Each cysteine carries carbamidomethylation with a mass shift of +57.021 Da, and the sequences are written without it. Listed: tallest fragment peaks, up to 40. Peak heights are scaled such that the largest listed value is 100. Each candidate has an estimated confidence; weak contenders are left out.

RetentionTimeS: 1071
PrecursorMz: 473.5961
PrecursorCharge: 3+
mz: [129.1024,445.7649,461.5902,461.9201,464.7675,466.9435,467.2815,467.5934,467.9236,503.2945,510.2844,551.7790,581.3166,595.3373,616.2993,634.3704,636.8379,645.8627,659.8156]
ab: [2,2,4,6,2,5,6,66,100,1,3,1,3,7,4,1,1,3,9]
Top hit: QTGLEQKPKFSR
Confidence in the match: fairly confident
Modified residues: none
Formula: C62H103N19O19
Precursor mass error: -0.9 ppm
Cleavages seen: 5 of 11
Order not shown by the fragments: G3-L4, Q6-K7, P8-R12
Matched peaks: 445.76 y7²⁺ | 467.59 parent-H2O³⁺ | 467.92 parent-NH3³⁺ | 510.28 y8²⁺ | 595.34 y10²⁺ | 634.37 y5 | 645.86 y11²⁺

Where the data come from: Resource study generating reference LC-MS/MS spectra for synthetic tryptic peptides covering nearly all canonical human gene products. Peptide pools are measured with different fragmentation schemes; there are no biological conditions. Conditions of this sample: run type: standard. Acquired with HCD fragmentation. Sample: chemically synthesised peptides.